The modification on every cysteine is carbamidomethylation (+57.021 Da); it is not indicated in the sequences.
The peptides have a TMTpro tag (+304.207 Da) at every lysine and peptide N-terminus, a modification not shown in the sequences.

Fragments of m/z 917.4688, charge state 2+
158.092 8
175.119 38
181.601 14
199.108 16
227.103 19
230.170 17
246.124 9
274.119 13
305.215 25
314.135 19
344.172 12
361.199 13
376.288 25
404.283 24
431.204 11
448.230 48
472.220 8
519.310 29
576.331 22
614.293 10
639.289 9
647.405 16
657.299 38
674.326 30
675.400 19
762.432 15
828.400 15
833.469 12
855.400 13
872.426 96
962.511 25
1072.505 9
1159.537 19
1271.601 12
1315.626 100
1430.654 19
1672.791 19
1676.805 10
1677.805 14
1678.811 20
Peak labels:
175.119	y1+ +R
361.199	y2+ +W
448.230	y3+ +S
674.326	y5+ +PE
872.426	y7+ +PT
1072.505	y9+ +AE
1159.537	y10+ +S
1315.626	y12+ +GV
1430.654	y13+ +D
404.283	b1+ +V
519.310	b2+ +D
576.331	b3+ +G
675.400	b4+ +V
762.432	b5+ +S
833.469	b6+ +A
962.511	b7+ +E
158.092	y1-NH3+
344.172	y2-NH3+
431.204	y3-NH3+
657.299	y5-NH3+
855.400	y7-NH3+
376.288	a1+
647.405	a4+
199.108	int. PT
227.103	int. EP
246.124	int. SW-CO
274.119	int. SW
314.135	int. PES
305.215	tag ion
Top candidate: VDGVSAEPTPESWR
P(correct): 0.99
Modified residues: only the fixed ones
Formula: C74[13C]7H125N19[15N]2O27
Bonds covered: 11 of 13
From protein: Long-chain fatty acid transport protein 2 (Slc27a2, O35488)
Organism: Mus musculus
Order not shown by the fragments: P8-T9, P10-E11

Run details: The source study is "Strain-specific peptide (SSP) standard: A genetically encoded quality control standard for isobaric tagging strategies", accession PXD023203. The origin of the sample is Mus musculus. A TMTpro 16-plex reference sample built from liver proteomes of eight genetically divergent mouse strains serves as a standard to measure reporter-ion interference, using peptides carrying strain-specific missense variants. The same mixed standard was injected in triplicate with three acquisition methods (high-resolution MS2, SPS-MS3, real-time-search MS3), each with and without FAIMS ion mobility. Sample conditions: material: liver; mixed channels: liver from 8 mouse strains (129S1/SvImJ, A/J, C57BL/6J, CAST/EiJ, NOD/ShiLtJ, NZO/HlLtJ, PWK/PhJ, WSB/EiJ). The peptides result from digestion with trypsin. These are HCD spectra acquired on Orbitrap Eclipse.